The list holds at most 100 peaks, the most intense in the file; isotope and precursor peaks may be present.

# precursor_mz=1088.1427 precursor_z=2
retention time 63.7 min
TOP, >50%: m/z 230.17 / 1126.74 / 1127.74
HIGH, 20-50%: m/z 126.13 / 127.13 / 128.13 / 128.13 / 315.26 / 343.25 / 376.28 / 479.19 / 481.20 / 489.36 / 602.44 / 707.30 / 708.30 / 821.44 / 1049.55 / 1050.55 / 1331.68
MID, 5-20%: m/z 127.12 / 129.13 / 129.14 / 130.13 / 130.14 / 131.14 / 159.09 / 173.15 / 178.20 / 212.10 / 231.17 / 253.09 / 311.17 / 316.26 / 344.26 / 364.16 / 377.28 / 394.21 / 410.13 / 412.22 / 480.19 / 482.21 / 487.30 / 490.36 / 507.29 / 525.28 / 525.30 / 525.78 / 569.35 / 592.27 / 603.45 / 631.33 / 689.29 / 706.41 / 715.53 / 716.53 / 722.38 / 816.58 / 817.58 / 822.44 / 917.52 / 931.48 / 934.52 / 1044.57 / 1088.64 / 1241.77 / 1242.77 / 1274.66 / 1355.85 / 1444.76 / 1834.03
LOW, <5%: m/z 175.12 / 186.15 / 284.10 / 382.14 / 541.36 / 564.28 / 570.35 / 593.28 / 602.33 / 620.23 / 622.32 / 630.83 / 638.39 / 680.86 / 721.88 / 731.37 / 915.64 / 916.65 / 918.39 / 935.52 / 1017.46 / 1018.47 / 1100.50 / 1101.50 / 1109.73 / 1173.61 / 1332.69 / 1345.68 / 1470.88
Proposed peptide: [TMT6plex]-IPEHDLDPNVTIILK[TMT6plex], 0.99
Formula: C94[13C]8H169N21[15N]2O28 | Calculated monoisotopic mass: 2174.2717 Da | Explained intensity: 81% | Bond coverage: 12 of 14 | Species: Mus musculus | Precursor neutral mass: 2174.271 Da | Order taken from the database: P2-E3, P8-N9
Matched peaks:
| m/z | ion |
|---|---|
| 230.17 | whole tag |
| 1127.74 | y8 isotope |
| 1126.74 | y8 |
| 343.25 | b1 |
| 1049.55 | b7 |
| 707.30 | int. PEHDLD |
| 315.26 | a1 |
| 1050.55 | b7 isotope |
| 376.28 | y1 |
| 126.13 | reporter |
| 128.13 | reporter |
| 489.36 | y2 |
| 602.44 | y3 |
| 127.13 | reporter |
| 128.13 | reporter |
| 481.20 | int. HDLD |
| 821.44 | b5 |
| 708.30 | int. PEHDLD isotope |
| 479.19 | int. PEHD |
| 129.14 | reporter |
| 816.58 | y5 |
| 130.14 | reporter |
| 130.13 | reporter |
| 569.35 | b3 |
| 253.09 | int. HD |
| 817.58 | y5 isotope |
| 822.44 | b5 isotope |
| 715.53 | y4 |
| 603.45 | y3 isotope |
| 127.12 | reporter |
| 592.27 | int. PEHDL |
| 311.17 | int. PNV |
| 129.13 | reporter |
| 1242.77 | y9 isotope |
| 131.14 | reporter |
| 490.36 | y2 isotope |
| 231.17 | whole tag isotope |
| 344.26 | b1 isotope |
| 525.28 | b7++ |
| 212.10 | int. PN |
| 412.22 | int. PNVT |
| 364.16 | int. PEH |
| 1241.77 | y9 |
| 525.78 | b7++ isotope |
| 316.26 | a1 isotope |
| 934.52 | b6 |
| 706.41 | b4 |
| 377.28 | y1 isotope |
| 482.21 | int. HDLD isotope |
| 525.30 | int. PNVTI |
| 716.53 | y4 isotope |
| 480.19 | int. PEHD isotope |
| 915.64 | y6 |
| 638.39 | int. PNVTII |
| 721.88 | b11-H2O++ |
| 630.83 | b9++ |
| 593.28 | int. PEHDL isotope |
| 541.36 | a3 |
| 570.35 | b3 isotope |
| 382.14 | int. EHD |
| 935.52 | b6 isotope |
| 916.65 | y6 isotope |

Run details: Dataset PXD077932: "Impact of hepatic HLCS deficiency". Material from Mus musculus was analysed. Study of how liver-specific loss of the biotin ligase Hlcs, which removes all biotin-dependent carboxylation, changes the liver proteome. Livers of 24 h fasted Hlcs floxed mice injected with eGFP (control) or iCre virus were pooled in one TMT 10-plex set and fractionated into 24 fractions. Conditions of this sample: run type: fraction series; material: liver; genotype: Hlcs floxed; time: 24 h fasted; tmt mix: eGFP-injected control and iCre-injected Hlcs liver knockout; fraction: 5. Cleavage enzyme: trypsin. The peptide ions were fragmented by HCD; the mass spectrometer was Orbitrap Fusion Lumos.